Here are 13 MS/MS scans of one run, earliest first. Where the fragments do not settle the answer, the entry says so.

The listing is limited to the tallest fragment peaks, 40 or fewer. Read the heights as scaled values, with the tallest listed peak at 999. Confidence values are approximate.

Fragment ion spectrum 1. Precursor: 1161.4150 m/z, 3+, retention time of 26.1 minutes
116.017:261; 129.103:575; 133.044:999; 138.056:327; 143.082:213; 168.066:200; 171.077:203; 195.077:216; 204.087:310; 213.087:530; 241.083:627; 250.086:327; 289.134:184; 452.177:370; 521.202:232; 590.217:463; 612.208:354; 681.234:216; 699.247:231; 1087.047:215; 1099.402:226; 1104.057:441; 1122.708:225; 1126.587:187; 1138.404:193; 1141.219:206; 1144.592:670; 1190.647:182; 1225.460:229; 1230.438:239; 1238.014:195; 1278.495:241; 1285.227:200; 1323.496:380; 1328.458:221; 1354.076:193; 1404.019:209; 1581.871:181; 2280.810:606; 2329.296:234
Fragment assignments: nothing assigned
Proposed sequence: none found

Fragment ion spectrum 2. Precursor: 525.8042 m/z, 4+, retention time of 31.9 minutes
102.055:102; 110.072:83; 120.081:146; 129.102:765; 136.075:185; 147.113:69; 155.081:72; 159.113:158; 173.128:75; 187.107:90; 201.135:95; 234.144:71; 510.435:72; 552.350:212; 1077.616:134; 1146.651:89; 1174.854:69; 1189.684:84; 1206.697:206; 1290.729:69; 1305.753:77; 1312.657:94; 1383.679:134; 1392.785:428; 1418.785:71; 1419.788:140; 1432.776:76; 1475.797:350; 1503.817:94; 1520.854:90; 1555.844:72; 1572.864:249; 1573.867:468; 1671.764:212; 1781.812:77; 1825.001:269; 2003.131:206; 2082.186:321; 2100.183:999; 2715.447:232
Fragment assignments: 120.081 immonium F, 1189.684 y11-NH3, 1206.697 y11, 1305.753 y12, 1392.785 y13, 1503.817 y14-NH3, 1520.854 y14, 2003.131 y19, 2100.183 p
Proposed sequence: PSKGPLQSVQVFGRKKTATA
ID confidence: 0.90
Alternative assignments: none in contention
Source protein: Small ribosomal subunit protein uS9 (Rps16, P14131)

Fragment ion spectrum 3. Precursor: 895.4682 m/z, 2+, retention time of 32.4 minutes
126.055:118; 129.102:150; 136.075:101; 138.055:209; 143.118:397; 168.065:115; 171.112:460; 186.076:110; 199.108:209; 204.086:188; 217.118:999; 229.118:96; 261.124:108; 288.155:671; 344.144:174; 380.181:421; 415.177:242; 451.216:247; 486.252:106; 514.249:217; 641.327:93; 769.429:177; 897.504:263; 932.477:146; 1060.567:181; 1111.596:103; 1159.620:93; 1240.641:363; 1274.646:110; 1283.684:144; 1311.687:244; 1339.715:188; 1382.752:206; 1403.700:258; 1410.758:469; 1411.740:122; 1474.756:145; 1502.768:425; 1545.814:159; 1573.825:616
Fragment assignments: nothing assigned
Proposed sequence: not identified

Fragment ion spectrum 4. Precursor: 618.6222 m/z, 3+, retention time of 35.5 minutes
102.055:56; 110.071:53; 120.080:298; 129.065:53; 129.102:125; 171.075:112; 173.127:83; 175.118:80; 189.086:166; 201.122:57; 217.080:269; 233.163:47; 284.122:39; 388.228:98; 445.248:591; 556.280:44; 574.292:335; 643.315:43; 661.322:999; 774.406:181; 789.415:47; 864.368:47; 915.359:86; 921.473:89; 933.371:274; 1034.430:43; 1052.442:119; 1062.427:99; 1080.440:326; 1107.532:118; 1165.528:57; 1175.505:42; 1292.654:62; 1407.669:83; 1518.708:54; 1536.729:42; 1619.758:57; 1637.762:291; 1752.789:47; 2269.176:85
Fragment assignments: 102.055 immonium E, 120.080 immonium F, 189.086 a2, 217.080 b2, 388.228 y4, 445.248 y5, 1107.532 y11, 1292.654 y13, 1407.669 y14, 1518.708 y15-H2O, 1536.729 y15, 1619.758 y16-H2O, 1637.762 y16, 1752.789 y17
Proposed sequence: TDTEDKGEFLSEGGGVRG
ID confidence: 0.75
Alternative assignments: TDTEDKGEFLSGEGGVRG, probability 0.15
Two adjacent residues could be the other way round.

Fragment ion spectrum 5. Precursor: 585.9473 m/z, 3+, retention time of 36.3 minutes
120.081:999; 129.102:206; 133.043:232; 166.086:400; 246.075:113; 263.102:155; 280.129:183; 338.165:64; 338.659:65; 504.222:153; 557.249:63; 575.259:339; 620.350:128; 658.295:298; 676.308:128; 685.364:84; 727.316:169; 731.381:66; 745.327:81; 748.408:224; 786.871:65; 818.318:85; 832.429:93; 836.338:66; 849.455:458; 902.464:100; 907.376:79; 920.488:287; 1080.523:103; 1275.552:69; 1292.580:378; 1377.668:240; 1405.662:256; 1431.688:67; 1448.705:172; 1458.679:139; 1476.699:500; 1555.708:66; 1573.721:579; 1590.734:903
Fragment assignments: 120.081 immonium F, 133.043 immonium C(cam), 166.086 y1, 263.102 y2-NH3, 280.129 y2, 338.659 b6^2, 504.222 b4, 557.249 b5-H2O, 575.259 b5, 620.350 y5, 658.295 b6-H2O, 676.308 b6, 731.381 y6-NH3, 748.408 y6, 786.871 b14-H2O^2, 832.429 y7-NH3, 836.338 b7, 849.455 y7, 907.376 b8, 920.488 y8, 1080.523 y9, 1275.552 b11-NH3, 1292.580 b11, 1377.668 a12, 1405.662 b12, 1448.705 a13, 1458.679 b13-H2O, 1476.699 b13, 1573.721 b14-NH3, 1590.734 b14
Proposed sequence: KC[+57.0215]NTATC[+57.0215]ATQRLANF
ID confidence: 0.99
Alternative assignments: none in contention
Source protein: Islet amyloid polypeptide (Iapp, P12968)

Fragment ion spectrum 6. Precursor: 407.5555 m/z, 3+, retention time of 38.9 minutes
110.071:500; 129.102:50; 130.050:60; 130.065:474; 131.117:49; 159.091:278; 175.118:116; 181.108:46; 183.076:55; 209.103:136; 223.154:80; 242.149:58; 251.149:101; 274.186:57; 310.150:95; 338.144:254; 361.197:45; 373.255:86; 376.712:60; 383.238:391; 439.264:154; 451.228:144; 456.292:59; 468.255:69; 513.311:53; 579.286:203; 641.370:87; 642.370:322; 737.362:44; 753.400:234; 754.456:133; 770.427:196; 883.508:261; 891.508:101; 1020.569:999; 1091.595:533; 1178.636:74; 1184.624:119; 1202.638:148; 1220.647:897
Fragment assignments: 175.118 y1, 376.712 b6-H2O^2, 451.228 y3, 468.255 y7^2, 579.286 y4, 642.370 b5, 753.400 b6-NH3, 770.427 b6, 1091.595 y8, 1220.647 p
Proposed sequence: ERSRLQEFR
ID confidence: 0.90
Alternative assignments: none in contention
Source protein: Kinesin-like protein KIF7 (Kif7, B7ZNG0)

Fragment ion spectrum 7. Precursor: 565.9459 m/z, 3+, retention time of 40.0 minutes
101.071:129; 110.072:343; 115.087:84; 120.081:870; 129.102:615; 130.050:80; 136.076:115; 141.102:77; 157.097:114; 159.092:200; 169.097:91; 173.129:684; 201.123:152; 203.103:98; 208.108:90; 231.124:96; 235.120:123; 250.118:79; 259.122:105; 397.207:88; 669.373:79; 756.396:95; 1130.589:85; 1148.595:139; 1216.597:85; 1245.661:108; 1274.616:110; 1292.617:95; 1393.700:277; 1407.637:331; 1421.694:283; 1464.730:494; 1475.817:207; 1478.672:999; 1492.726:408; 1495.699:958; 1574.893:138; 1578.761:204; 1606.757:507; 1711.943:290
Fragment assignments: 120.081 immonium F, 129.102 VG-CO internal, 157.097 VG internal, 173.129 a2, 201.123 b2, 1216.597 y11-NH3, 1274.616 b11, 1393.700 a12, 1421.694 b12, 1464.730 a13, 1478.672 y13-NH3, 1492.726 b13, 1495.699 y13, 1606.757 b14
Proposed sequence: TVFDRDNNRVGFANA
ID confidence: 0.85
Alternative assignments: something else, probability 0.15
Source protein: Cathepsin D (Ctsd, P18242)

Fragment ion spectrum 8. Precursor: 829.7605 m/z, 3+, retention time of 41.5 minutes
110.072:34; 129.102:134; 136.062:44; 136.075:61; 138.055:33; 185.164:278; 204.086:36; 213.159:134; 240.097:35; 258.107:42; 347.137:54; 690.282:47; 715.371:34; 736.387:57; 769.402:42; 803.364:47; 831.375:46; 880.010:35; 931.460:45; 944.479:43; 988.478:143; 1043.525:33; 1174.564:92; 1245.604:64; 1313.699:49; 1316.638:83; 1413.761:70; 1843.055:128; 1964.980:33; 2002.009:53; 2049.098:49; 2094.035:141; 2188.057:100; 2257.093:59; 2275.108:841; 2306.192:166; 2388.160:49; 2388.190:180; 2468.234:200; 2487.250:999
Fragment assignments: 110.072 immonium H, 136.075 immonium Y, 185.164 a2, 213.159 b2, 240.097 GAE-H2O internal, 258.107 GAE internal, 690.282 y7, 803.364 y8, 931.460 y9, 988.478 y10, 1043.525 b10, 1174.564 y11, 1245.604 y12, 1313.699 b13, 1316.638 y13, 2002.009 y19, 2049.098 b20, 2188.057 y21, 2257.093 y22-H2O, 2275.108 y22, 2306.192 b23, 2388.190 y23, 2487.250 p
Proposed sequence: VLSGEDKSNIKAAWGKIGGHGAEY
ID confidence: 0.99
Alternative assignments: none in contention

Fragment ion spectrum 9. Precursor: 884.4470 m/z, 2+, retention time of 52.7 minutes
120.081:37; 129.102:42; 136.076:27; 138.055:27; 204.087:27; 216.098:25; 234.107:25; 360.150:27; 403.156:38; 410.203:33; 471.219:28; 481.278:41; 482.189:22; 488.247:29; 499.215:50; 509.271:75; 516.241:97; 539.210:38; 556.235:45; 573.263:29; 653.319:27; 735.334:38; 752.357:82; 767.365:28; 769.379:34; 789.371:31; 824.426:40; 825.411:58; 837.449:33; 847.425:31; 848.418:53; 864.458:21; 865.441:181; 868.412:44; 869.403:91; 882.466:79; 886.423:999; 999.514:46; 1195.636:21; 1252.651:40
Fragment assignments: 216.098 y2-H2O, 234.107 y2, 360.150 y4-H2O, 403.156 b4, 410.203 PPTN internal, 488.247 a5, 499.215 b5-NH3, 509.271 PPTNV internal, 516.241 b5, 556.235 b6-NH3, 573.263 b6, 752.357 b8-NH3, 769.379 b8, 789.371 y8, 864.458 b9-H2O, 865.441 b9-NH3, 868.412 y9-H2O, 869.403 y9-NH3, 882.466 b9, 886.423 y9, 999.514 y10, 1195.636 y12, 1252.651 y13
Proposed sequence: SSNNLGPVLPPTNVGSNT
ID confidence: 0.90
Alternative assignments: none in contention
Source protein: Islet amyloid polypeptide (Iapp, P12968)

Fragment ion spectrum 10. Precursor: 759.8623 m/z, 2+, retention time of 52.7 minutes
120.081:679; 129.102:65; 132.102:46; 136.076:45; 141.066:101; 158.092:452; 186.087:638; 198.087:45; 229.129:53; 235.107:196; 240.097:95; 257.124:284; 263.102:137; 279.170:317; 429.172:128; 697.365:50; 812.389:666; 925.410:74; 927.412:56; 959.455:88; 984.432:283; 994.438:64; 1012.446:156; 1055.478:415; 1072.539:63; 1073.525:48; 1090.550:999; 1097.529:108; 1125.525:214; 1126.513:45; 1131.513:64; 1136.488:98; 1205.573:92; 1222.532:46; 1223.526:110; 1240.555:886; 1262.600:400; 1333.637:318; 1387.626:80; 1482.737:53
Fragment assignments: 120.081 immonium F, 132.102 y1, 158.092 a2, 186.087 b2, 229.129 a3, 235.107 DF-CO internal, 240.097 b3-NH3, 257.124 b3, 263.102 DF internal, 279.170 y2, 429.172 b5, 697.365 PNRESL internal, 925.410 b9, 994.438 b10-H2O, 1012.446 b10, 1072.539 y9-H2O, 1073.525 y9-NH3, 1090.550 y9, 1097.529 a11, 1125.525 b11, 1205.573 y10, 1222.532 b12-H2O, 1223.526 b12-NH3, 1240.555 b12, 1262.600 y11, 1333.637 y12, 1387.626 b13
Proposed sequence: NAAGDPNRESLDFL
ID confidence: 0.99
Alternative assignments: none in contention
Source protein: Islet amyloid polypeptide (Iapp, P12968)

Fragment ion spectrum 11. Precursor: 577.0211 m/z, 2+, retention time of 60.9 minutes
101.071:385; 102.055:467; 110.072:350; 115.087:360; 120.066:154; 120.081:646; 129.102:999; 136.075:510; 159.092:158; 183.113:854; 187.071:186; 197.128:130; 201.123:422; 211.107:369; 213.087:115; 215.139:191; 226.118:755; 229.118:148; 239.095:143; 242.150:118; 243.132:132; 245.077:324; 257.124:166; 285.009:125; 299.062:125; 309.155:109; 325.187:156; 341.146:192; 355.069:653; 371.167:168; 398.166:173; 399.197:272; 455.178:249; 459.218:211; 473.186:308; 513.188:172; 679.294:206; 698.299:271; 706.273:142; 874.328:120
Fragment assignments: nothing assigned
Proposed sequence: no reliable match

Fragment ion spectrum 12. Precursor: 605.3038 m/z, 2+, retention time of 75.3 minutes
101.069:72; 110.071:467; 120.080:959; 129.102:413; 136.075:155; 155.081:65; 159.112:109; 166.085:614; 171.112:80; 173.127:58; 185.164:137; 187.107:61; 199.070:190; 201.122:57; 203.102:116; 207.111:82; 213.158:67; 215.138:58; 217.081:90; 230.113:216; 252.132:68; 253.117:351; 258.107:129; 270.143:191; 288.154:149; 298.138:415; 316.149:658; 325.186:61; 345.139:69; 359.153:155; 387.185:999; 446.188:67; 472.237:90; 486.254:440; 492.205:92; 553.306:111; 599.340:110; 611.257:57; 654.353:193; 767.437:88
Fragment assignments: 101.069 immonium Q, 120.080 immonium F, 159.112 SV-CO internal, 166.085 y1, 171.112 VA internal, 185.164 VL-CO internal, 187.107 SV internal, 199.070 b2-H2O, 213.158 VL internal, 215.138 LT internal, 217.081 b2, 230.113 TQ internal, 253.117 y2, 258.107 QE internal, 288.154 a3, 298.138 b3-H2O, 316.149 b3, 345.139 QES internal, 359.153 TQE internal, 387.185 b4, 446.188 TQES internal, 472.237 LTQE internal, 486.254 b5, 492.205 y4-H2O, 599.340 b6
Proposed sequence: [+42.0106]-SSVAVLTQESF
ID confidence: 0.99
Alternative assignments: none in contention
Source protein: Vigilin (Hdlbp, Q8VDJ3)

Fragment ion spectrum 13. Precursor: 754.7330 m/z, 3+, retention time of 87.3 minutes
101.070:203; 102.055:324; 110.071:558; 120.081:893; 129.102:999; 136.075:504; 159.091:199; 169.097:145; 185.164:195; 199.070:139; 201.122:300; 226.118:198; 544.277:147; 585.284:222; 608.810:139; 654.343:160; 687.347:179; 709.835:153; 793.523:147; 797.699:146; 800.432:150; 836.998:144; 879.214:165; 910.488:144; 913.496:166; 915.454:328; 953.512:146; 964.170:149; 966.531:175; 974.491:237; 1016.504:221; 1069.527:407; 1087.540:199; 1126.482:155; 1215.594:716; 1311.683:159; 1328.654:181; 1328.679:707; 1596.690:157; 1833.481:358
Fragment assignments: 101.070 immonium Q, 102.055 immonium E, 110.071 immonium H, 201.122 y2-H2O, 544.277 b10^2, 687.347 b6, 800.432 b7, 915.454 b8, 1016.504 b9, 1069.527 b10-H2O, 1087.540 b10, 1215.594 b11, 1328.679 b12
Proposed sequence: [+42.0106]-AEHPPLLDTAQILSSDISLLS
ID confidence: 0.90
Alternative assignments: none in contention
Source protein: Fibronectin type-III domain-containing protein 3A (Fndc3a, Q8BX90)

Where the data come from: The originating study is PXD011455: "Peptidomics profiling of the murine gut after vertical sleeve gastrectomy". Organism(s): Mus musculus. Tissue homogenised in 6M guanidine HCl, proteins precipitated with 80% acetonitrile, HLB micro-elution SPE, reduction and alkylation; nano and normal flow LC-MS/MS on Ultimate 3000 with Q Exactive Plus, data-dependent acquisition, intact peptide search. Conditions of this sample: extract: 80% acetonitrile supernatant, HLB solid phase extraction, reduced and alkylated peptides. The spectra come from peptides that were not subjected to protease digestion.